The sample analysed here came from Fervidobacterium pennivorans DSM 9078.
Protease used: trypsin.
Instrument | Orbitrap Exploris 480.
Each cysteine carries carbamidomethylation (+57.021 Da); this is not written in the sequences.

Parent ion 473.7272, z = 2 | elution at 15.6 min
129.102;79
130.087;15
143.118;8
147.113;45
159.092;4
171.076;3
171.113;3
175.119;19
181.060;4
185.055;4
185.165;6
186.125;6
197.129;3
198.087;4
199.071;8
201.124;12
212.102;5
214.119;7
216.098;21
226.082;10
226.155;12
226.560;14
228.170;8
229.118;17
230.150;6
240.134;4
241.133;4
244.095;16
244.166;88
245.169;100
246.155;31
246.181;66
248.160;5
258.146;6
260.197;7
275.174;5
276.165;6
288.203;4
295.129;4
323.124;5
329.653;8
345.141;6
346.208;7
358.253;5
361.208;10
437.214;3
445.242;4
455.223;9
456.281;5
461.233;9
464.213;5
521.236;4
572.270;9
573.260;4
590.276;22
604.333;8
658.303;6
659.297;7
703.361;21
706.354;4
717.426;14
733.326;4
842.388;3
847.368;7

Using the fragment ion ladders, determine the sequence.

The uncharged mass of the precursor at m/z 473.7272 (2+) is 945.440 Da.

y series (read from the C-terminus; start 19.018, water plus a proton):
y1 147.113: +128.095 = K
y2 275.174: +128.061 = Q
y3 346.208: +71.034 = A
y4 461.233: +115.025 = D
y5 590.276: +129.043 = E
y6 703.361: +113.085 = L/I
Intact peptide (MH+) less the final y ion: 243.09 = maybe D + Q, or E + N, or G + W; order not shown

Partial sequence: {243.09}LEDAQK. Read L as L or I.

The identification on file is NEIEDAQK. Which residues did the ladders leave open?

243.09: NE, 243.086 by calculation
Peptide mass: 945.440 Da (calculated).

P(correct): 0.99
Explained peaks:
y1-18 129.10
y1-17 130.09
y1 147.11
a2 216.10
b2-18 226.08
b2 244.10
y2-17 258.15
y2 275.17
y3 346.21
y4 461.23
y5-18 572.27
y5 590.28
y6 703.36